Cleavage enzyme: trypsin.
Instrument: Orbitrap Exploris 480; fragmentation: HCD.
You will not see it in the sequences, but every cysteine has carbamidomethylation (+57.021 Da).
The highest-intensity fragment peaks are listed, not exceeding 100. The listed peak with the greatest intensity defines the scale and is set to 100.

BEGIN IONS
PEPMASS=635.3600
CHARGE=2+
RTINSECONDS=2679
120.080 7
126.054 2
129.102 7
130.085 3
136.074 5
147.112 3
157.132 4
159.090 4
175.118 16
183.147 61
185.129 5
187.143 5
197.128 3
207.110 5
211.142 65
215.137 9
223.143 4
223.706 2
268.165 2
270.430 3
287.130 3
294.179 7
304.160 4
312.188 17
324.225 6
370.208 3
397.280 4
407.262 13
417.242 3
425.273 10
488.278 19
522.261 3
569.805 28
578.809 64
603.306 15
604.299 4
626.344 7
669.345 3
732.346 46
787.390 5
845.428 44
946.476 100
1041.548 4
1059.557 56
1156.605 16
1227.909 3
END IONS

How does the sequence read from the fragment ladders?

The neutral mass is 1268.705 Da for the 2+ precursor at m/z 635.3600.

From the C-terminus, the y series, with water plus one proton (19.018) as its origin:
y1 175.118: +156.100 = R
y2 304.160: +129.042 = E
y3 417.242: +113.082 = L/I
y4 488.278: +71.036 = A
y5 603.306: +115.028 = D
y6 732.346: +129.040 = E
y7 845.428: +113.082 = L/I
y8 946.476: +101.048 = T
y9 1059.557: +113.081 = L/I
y10 1156.605: +97.048 = P
Going from the last y ion to the whole peptide (MH+): 113.11 = L/I

b series, reading in from the N-terminus, initial value a proton (1.007):
b2 211.142: +210.135 = a gap that may be L/I + P (this step gives no order)
b3 324.225: +113.083 = L/I
b4 425.273: +101.048 = T

LPLTIEDALER, calculated mass 1268.698 Da, is the peptide that was matched. Caveat: nothing in these steps tells L from I.

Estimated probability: 90%
Assigned peaks: y1+ 175.118, a2+ 183.147, int(LT-CO) 187.143, int(LT-H2O) 197.128, b2+ 211.142, int(LT) 215.137, y2-NH3+ 287.130, int(PLT-H2O) 294.179, y2+ 304.160, int(PLT) 312.188, b3+ 324.225, a4+ 397.280, b4-H2O+ 407.262, y3+ 417.242, b4+ 425.273, y4+ 488.278, y10-H2O++ 569.805, y10++ 578.809, y5+ 603.306, parent-H2O++ 626.344, y6+ 732.346, y7+ 845.428, y8+ 946.476, y9-H2O+ 1041.548, y9+ 1059.557, y10+ 1156.605